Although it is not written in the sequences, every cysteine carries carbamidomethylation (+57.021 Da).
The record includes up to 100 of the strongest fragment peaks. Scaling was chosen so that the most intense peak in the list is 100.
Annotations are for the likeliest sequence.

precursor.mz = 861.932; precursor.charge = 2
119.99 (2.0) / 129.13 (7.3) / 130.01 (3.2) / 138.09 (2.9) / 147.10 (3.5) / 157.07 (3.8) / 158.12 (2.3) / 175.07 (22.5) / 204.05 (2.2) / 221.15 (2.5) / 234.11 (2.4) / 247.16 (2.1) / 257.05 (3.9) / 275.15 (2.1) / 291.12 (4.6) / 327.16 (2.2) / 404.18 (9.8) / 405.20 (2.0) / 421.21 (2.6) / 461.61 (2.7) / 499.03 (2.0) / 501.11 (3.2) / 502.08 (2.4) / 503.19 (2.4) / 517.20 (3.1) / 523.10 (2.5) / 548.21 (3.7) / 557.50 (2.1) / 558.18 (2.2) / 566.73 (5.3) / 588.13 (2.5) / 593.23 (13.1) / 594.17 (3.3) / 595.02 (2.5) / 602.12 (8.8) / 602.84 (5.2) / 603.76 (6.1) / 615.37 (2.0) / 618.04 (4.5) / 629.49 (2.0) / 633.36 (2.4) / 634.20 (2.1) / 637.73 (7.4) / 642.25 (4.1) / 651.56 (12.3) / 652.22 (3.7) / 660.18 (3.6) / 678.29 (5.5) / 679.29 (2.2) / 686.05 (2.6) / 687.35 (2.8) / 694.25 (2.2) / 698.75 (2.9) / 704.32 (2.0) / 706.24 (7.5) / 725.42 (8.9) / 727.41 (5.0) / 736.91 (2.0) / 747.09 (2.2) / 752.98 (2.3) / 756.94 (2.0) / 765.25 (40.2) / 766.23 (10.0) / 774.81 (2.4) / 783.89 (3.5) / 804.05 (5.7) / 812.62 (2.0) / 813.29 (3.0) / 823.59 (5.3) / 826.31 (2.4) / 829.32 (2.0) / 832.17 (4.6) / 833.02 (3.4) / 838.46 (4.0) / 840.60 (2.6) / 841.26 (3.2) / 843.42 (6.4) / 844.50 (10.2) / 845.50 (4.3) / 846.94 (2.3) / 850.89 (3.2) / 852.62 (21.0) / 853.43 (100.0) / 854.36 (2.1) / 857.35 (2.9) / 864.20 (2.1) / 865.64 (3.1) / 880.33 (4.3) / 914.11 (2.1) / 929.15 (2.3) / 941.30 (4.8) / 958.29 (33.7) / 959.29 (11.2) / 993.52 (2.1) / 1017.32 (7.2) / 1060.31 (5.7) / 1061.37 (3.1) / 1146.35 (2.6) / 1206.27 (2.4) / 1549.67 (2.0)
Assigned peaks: {"175.07": "y1 +R", "421.21": "y3 +FV", "765.25": "y7", "880.33": "y8 +D", "1146.35": "y10 +EH", "327.16": "b3 +RLG", "706.24": "b6 +YSE", "843.42": "b7 +H", "958.29": "b8 +D", "602.12": "b11^2+ +SSA", "651.56": "b12^2+ +V", "725.42": "b13^2+ +F", "157.07": "y1-H2O", "257.05": "y2-NH3", "404.18": "y3-NH3", "1549.67": "y14-NH3", "826.31": "b7-NH3", "941.30": "b8-NH3", "593.23": "b11-H2O^2+", "129.13": "a1", "852.62": "precursor-H2O^2+", "119.99": "immonium F", "405.20": "y3-NH3 13C", "766.23": "y7 13C", "959.29": "b8 13C"}
Putative peptide: RLGYSEHDSSAVFVR
Certainty: very strong, 99%
Modifications: none | Elemental formula: C75H115N23O24 | Theoretical neutral mass: 1721.8485 Da | Backbone bonds with an ion: 9 of 14 | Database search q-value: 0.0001 | Protein match: Cytokine-like nuclear factor N-PAC (Ndf, Q8T079) | Residues: 585-599 | Precursor neutral mass: 1721.849 Da | Residues whose order the peaks leave open: R1-G3, Y4-S5, S9-A11

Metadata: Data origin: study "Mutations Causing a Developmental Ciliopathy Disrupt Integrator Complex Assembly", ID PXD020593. The study covers Drosophila melanogaster and Homo sapiens. Cleavage enzyme: trypsin. Instrument for these spectra: Orbitrap Fusion. Fragment tolerance: 0.5 m/z.